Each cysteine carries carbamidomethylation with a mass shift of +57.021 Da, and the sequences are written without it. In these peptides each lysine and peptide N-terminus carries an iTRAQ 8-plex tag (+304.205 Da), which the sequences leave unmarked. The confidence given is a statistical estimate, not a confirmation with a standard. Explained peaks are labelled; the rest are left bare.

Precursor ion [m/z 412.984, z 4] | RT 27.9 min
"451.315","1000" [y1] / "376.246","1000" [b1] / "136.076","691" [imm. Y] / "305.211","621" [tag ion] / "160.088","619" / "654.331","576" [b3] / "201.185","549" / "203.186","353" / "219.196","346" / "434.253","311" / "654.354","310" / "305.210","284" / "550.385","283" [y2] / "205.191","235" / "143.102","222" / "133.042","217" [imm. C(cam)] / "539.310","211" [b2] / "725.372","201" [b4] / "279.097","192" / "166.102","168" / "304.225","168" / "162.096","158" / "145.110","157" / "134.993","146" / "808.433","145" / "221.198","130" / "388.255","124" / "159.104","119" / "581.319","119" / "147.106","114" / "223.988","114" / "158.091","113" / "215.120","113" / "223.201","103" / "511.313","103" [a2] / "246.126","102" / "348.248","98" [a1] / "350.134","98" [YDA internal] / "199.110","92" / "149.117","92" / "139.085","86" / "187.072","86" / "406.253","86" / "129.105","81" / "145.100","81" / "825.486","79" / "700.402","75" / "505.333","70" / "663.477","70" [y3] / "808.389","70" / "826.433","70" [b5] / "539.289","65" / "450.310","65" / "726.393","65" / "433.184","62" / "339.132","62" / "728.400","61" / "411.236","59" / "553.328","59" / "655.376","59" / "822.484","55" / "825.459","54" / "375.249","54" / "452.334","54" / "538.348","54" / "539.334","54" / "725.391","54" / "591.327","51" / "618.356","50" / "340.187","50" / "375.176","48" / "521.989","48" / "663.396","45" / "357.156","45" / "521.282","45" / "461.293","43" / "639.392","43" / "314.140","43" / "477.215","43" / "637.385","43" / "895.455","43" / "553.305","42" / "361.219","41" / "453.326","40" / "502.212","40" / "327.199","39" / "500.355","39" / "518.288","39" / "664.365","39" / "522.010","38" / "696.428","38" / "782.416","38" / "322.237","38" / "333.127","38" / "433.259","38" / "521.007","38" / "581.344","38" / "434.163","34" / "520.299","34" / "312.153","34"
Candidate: AYDATCLVK (confidence 99%)
PTMs: only the fixed ones
Elemental formula: C59[13C]14H121N17[15N]2O21S
Bond coverage: 8 of 8
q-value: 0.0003
Neutral mass: 1647.907 Da
Order not shown by the fragments: none

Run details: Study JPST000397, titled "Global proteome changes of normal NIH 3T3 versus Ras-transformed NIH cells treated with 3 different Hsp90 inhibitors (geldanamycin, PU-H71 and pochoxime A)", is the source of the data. Taxon: Mus musculus. Conditions of this sample: material: cultured fibroblast cells; time: 24 h treatment; medium: DMEM with 10% fetal bovine serum; mixed in run: normal NIH-3T3 and Ras-transformed NIH-3T3 cells treated with vehicle (DMSO), geldanamycin, PU-H71 or pochoxime A. Proteins were proteolysed with trypsin. What were the spectra measured on? TripleTOF 5600.